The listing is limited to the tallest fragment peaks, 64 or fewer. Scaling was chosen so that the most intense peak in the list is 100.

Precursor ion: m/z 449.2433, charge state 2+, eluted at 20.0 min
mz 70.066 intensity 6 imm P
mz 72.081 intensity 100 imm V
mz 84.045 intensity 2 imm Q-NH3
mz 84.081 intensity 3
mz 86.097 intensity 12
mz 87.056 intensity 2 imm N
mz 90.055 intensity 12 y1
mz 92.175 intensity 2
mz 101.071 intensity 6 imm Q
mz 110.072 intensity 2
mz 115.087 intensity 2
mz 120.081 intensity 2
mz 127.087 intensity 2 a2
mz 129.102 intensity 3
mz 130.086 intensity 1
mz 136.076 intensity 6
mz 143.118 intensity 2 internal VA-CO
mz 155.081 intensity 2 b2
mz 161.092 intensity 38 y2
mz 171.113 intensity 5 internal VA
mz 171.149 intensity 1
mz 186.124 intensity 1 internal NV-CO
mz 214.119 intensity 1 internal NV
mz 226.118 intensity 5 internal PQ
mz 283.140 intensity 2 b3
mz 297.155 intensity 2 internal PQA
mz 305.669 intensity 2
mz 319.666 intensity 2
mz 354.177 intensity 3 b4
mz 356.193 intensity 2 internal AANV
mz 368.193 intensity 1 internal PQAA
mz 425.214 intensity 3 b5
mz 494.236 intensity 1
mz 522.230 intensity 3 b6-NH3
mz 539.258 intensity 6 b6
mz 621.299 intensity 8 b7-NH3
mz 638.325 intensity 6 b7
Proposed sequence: GPQAANVVAA
Est. probability: 99%
Competing matches: -
Theoretical neutral mass: 896.4716 Da
Precursor mass error: +0.5 ppm
Intensity explained: 85%
Cleavages seen: 8 of 9
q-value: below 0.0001
Measured neutral mass: 896.472 Da
Order not fixed by the main ion series: G1-P2

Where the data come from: organism=Aliivibrio salmonicida LFI1238. The sample: strain: LFI1238; medium: minimal medium with 1% beta-chitin as sole carbon source; time: mid-exponential phase. Enzyme: trypsin. Peptides were fragmented with HCD and the spectra were recorded on Q Exactive.